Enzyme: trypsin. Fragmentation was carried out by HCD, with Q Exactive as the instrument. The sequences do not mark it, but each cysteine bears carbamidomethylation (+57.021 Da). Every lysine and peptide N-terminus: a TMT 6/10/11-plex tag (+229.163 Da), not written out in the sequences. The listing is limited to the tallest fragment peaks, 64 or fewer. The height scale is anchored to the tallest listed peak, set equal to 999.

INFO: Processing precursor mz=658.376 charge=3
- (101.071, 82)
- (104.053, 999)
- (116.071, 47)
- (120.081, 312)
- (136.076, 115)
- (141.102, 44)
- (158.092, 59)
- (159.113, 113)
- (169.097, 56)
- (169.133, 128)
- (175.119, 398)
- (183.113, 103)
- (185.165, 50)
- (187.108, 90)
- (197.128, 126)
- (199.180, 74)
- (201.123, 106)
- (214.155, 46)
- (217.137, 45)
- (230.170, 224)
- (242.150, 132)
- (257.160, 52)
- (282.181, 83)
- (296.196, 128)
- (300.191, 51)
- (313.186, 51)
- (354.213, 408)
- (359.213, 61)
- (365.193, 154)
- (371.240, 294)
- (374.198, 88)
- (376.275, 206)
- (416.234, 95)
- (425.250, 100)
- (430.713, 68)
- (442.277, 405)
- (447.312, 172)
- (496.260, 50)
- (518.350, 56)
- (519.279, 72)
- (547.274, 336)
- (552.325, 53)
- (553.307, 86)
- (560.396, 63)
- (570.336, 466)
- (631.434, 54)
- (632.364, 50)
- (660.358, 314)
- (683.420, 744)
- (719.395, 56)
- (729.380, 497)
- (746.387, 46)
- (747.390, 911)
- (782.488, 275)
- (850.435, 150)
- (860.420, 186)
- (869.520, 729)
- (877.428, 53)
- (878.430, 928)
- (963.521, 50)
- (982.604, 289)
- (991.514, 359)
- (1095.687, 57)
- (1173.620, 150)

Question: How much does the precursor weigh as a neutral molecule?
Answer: 1972.106 Da [(m/z − 1.00728) × 3].

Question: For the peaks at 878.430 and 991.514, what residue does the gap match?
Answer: Gap 113.084: leucine or isoleucine (L/I), residue mass 113.084.

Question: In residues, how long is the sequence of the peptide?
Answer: Length: 16 residues.

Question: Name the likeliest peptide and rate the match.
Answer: EGMLSMLLSVLQAPVR
Confidence in the match: 0.99
Not ruled out: none close

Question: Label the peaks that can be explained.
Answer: immonium Q at 101.071, immonium M at 104.053, int. AP-CO at 141.102, y1-NH3 at 158.092, int. SV-CO at 159.113, int. AP at 169.097, int. PV-CO at 169.133, y1 at 175.119, int. LS-H2O at 183.113, int. SV at 187.108, int. PV at 197.128, int. LS at 201.123, int. LQ-CO at 214.155, intact tag at 230.170, int. LQ at 242.150, y2-NH3 at 257.160, int. LSV-H2O at 282.181, int. LSV at 300.191, int. LQA at 313.186, y3-NH3 at 354.213, b1 at 359.213, y3 at 371.240, b2 at 416.234, y4-NH3 at 425.250, y4 at 442.277, a3 at 519.279, b3 at 547.274, y5-NH3 at 553.307, y5 at 570.336, a4 at 632.364, b4 at 660.358, y6 at 683.420, a5 at 719.395, b5-H2O at 729.380, b5 at 747.390, y7 at 782.488, a6 at 850.435, b6-H2O at 860.420, y8 at 869.520, b6 at 878.430, a7 at 963.521, y9 at 982.604, b7 at 991.514, y10 at 1095.687, b9-H2O at 1173.620

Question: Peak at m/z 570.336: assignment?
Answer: m/z 570.336 corresponds to y5, i.e. the last 5 residues (QAPVR), charge 1+.

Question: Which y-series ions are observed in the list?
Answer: y1, y3, y4, y5, y6, y7, y8, y9 and y10.